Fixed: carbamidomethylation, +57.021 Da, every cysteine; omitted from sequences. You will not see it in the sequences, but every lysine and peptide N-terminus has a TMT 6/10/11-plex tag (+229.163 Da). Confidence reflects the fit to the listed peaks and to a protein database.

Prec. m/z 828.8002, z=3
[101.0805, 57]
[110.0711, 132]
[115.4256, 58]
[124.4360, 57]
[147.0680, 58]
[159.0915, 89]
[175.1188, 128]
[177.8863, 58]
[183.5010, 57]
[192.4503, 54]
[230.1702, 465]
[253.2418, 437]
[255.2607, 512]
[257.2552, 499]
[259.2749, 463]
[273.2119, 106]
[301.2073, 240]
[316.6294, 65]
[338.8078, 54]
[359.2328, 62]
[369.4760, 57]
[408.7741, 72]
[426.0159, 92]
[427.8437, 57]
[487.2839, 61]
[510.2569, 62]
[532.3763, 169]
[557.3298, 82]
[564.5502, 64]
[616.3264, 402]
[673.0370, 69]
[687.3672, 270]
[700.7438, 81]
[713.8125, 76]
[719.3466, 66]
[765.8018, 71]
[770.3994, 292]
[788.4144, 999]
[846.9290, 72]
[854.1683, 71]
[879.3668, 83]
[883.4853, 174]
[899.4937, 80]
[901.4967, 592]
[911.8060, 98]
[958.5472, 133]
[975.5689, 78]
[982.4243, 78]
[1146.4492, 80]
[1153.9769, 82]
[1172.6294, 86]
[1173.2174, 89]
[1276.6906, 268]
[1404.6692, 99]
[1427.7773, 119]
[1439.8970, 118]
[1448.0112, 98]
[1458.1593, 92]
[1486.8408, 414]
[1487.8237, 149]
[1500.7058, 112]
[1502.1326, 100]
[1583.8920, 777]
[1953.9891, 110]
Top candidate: AWEATLPPLSDVSQLDKR (0.99)
Formula: C106[13C]8H184N26[15N]2O33; Error: -0.1 ppm; Share of listed intensity explained: 52%; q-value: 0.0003; Source protein: Cilia- and flagella-associated protein 91 (MGAL_10B051576, A0A8B6EW69); Protein positions: 234-251
Identified fragments: b5 (788.41); y12 (1583.89); b6 (901.50); cleaved tag (230.17); y11 (1486.84); b3 (616.33); b5-H2O (770.40); b4 (687.37); y9 (1276.69); b1 (301.21); b6-H2O (883.49); y2 (532.38); y6-NH3 (958.55); y1 (175.12); a1 (273.21); Imm-W (159.09); y6 (975.57); internal PPLSD (510.26); b2 (487.28)

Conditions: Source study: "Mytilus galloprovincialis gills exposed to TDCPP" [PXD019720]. The biological material was derived from Mytilus galloprovincialis. Digest: trypsin. Mass spectrometer: LTQ Orbitrap Elite.